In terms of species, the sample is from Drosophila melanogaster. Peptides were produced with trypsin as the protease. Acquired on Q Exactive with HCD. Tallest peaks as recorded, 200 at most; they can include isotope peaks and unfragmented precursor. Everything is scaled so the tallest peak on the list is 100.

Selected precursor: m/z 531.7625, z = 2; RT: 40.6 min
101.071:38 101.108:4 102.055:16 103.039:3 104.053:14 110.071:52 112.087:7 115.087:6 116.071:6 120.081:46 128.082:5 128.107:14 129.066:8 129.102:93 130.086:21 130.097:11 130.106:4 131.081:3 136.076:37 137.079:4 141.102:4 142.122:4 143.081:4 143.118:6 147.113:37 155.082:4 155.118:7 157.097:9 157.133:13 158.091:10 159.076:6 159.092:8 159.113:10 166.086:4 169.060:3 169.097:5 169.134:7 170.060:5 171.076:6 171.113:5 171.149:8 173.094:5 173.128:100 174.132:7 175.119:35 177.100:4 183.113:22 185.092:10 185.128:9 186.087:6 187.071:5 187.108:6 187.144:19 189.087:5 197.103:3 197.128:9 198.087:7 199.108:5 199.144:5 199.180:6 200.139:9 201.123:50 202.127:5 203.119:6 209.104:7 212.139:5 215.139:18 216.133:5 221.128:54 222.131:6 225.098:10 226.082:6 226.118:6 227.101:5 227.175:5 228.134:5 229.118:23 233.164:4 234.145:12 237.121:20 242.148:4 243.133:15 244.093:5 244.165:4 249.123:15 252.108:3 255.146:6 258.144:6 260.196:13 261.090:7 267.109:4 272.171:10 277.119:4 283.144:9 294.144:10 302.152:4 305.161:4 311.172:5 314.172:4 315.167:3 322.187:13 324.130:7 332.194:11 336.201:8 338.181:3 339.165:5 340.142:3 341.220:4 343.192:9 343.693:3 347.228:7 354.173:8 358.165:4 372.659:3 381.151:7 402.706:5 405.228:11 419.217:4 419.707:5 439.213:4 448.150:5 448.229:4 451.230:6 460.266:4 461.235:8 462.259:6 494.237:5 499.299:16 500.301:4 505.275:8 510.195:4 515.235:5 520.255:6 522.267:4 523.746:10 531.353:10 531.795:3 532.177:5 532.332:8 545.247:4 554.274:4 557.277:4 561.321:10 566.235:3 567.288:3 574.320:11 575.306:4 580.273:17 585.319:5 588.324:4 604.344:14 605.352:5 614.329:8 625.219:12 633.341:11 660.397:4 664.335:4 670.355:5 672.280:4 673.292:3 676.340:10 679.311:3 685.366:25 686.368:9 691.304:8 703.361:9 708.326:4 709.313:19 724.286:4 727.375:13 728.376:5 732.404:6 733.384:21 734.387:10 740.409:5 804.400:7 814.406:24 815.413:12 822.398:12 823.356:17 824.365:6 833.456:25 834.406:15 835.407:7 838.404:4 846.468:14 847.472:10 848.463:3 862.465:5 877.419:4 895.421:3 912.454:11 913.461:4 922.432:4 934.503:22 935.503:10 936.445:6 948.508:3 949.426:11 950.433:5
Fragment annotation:
101.071,Q immonium
101.108,K immonium
102.055,E immonium
104.053,M immonium
129.102,y_1-H2O
130.086,y_1-NH3
130.106,y_1-H2O iso1
147.113,y_1
201.123,a_2
202.127,a_2 iso1
229.118,b_2
258.144,y_2-NH3
315.167,y_3-NH3
332.194,y_3
461.235,y_4
574.320,y_5
703.361,y_6
834.406,y_7
835.407,y_7 iso1
949.426,y_8
950.433,y_8 iso1
What it could be:
#1 LDMELEGQK | fairly confident
Elemental formula: C44H75N11O17S | Monoisotopic mass: 1061.5063 Da | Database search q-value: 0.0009 | From protein: GH08712p (Snr1, Q24090) | Measured neutral mass: 1061.510 Da